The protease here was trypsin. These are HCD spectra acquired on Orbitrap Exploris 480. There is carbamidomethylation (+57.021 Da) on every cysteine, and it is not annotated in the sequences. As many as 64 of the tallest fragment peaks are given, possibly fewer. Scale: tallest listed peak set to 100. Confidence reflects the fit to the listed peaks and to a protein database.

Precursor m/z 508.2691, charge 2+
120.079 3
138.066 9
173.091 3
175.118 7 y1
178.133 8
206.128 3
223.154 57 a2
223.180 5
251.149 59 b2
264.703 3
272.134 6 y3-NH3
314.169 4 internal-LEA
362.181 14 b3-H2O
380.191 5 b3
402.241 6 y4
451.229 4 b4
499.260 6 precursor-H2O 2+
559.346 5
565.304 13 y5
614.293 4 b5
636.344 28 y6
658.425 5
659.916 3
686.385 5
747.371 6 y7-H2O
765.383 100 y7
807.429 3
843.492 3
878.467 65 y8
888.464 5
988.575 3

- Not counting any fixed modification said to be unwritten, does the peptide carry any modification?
  None to report.

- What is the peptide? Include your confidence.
  HLEAYLGGR
Match confidence: firm, 99%

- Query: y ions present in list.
  y1, y4, y5, y6, y7 and y8.

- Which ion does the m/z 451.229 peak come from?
  m/z 451.229 = b4; the first 4 residues (HLEA), charge 1+.

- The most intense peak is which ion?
  The ion observed at m/z 765.383 is y7. It represents the last 7 residues (EAYLGGR), charge 1+.

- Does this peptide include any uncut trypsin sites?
  None.